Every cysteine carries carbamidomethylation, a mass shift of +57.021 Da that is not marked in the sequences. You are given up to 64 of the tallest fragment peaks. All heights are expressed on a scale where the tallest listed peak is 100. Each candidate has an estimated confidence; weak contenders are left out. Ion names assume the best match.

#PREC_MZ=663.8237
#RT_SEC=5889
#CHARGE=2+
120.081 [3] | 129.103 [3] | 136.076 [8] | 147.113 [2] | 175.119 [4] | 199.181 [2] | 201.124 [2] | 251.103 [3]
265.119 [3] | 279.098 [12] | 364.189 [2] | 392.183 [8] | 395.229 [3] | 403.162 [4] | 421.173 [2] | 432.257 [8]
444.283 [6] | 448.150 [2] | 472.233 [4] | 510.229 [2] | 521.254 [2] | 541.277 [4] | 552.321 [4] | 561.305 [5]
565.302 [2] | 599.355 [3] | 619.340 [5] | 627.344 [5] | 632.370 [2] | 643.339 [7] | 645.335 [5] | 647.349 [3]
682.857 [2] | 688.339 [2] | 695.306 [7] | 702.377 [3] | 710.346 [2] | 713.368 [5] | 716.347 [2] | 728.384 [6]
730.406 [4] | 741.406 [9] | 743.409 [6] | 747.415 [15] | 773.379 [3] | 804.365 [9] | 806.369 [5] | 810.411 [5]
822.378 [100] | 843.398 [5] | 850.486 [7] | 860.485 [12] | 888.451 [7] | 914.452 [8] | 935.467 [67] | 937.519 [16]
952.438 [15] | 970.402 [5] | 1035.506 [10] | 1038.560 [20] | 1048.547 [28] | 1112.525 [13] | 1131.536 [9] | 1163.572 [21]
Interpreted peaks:
* 136.076 = Imm-Y
* 175.119 = y1
* 201.124 = int IS
* 251.103 = a2
* 279.098 = b2
* 364.189 = a3
* 392.183 = b3
* 432.257 = y4
* 448.150 = int CTEG
* 561.305 = y5
* 804.365 = y7-H2O
* 822.378 = y7
* 935.467 = y8
* 1048.547 = y9
* 1163.572 = y10
Candidates:
1) YDLLCTEGISR: very strong
PTMs: only the fixed ones
Elemental formula: C56H91N15O20S
Theoretical neutral mass: 1325.6286 Da
Error: +3.2 ppm
Cleavages seen: 7 of 10
Order taken from the database: C5-T6, G8-S10

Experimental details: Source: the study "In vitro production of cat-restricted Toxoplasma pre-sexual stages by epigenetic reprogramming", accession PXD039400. Organisms in this study: Homo sapiens and Toxoplasma gondii RH. Experimental condition: strain: RH AP2XII-1 mAID / AP2XI-2 mAID; material: infected human foreskin fibroblast cells; genotype: AP2XII-1 and AP2XI-2 conditional double knockdown (auxin-inducible degron); treatment: indole-3-acetic acid (AP2 depletion); time: 48 h; medium: DMEM with 10% fetal bovine serum. The peptides result from digestion with trypsin. Instrument of acquisition: Q Exactive HF.